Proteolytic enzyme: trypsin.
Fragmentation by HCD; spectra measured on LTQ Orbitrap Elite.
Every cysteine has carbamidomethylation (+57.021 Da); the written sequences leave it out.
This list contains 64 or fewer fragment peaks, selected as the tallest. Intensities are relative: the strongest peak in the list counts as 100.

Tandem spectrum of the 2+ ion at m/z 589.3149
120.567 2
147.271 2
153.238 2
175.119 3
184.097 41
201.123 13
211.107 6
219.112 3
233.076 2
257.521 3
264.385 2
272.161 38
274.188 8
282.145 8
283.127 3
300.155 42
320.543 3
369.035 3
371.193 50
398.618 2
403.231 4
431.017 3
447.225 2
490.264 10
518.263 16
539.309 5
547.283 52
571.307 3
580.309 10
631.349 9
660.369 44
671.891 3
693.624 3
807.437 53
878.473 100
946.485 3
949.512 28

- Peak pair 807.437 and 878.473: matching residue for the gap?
  Here the gap is 71.036, a match for alanine (A) with its residue mass of 71.037.

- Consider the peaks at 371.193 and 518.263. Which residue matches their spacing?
  The gap equals 147.070 and corresponds to phenylalanine (F), which has a residue mass of 147.068.

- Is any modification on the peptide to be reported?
  Yes (succinylation on K1).

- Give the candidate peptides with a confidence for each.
  K(succ)AAFLGSEVR
Probability: 99%

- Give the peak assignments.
  175.119: y1
274.188: y2
403.231: y3
490.264: y4
547.283: y5
660.369: y6
807.437: y7
878.473: y8
949.512: y9
300.155: b2
371.193: b3
518.263: b4
631.349: b5
282.145: b2-H2O
283.127: b2-NH3
201.123: a1
272.161: a2
580.309: parent-H2O++
219.112: int AF

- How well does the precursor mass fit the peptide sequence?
  m/z calculated: 589.3142. Resulting error: +1.2 ppm.

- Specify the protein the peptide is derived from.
  Cytochrome b-c1 complex subunit 1, mitochondrial (COR1, P07256), residues 241 to 250.

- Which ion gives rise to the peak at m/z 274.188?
  The peak at m/z 274.188 belongs to y2, i.e. the last 2 residues (VR), charge 1+.

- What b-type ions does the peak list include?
  b2, b3, b4 and b5.